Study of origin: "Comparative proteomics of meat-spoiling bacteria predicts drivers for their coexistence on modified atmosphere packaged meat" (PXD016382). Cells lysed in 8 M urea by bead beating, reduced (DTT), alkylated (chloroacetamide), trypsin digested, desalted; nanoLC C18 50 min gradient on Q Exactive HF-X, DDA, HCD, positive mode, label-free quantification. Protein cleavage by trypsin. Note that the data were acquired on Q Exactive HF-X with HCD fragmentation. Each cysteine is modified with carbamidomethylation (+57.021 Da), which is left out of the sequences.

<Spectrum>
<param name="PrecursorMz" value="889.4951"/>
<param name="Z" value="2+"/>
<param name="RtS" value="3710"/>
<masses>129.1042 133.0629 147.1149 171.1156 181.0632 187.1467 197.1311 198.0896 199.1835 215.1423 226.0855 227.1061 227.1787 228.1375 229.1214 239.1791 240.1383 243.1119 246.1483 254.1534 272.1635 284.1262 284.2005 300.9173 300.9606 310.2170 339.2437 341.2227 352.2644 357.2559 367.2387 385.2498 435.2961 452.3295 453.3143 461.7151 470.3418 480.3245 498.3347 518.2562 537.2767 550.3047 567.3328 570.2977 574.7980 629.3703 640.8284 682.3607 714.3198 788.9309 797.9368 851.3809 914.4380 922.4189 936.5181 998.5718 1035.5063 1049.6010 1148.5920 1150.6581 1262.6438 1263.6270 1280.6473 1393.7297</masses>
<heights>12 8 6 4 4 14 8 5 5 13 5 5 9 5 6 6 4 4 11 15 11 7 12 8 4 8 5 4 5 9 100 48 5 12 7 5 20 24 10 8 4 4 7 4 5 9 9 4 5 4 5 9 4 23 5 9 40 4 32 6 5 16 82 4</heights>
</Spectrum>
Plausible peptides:
1. LGITIPQEMLDHAIIN (0.99)
Mods: none
Molecular formula: C79H132N20O24S
Mass error: +17.6 ppm
Bonds covered: 8 of 15
Observed mass: 1776.976 Da
Marked peaks: 133.0629: y1, 171.1156: b2, 187.1467: int IT-CO, 197.1311: int IT-H2O, 199.1835: int II-CO, 215.1423: int IT, 227.1787: int II, 228.1375: y2-H2O, 229.1214: y2-NH3, 246.1483: y2, 254.1534: int GIT-H2O, 272.1635: int GIT, 284.2005: b3, 341.2227: y3-H2O, 357.2559: a4, 367.2387: b4-H2O, 385.2498: b4, 470.3418: a5, 480.3245: b5-H2O, 498.3347: b5, 550.3047: y5-NH3, 567.3328: y5, 640.8284: y11++, 682.3607: y6, 714.3198: int PQEMLD, 1262.6438: y11-H2O, 1263.6270: y11-NH3, 1280.6473: y11, 1393.7297: y12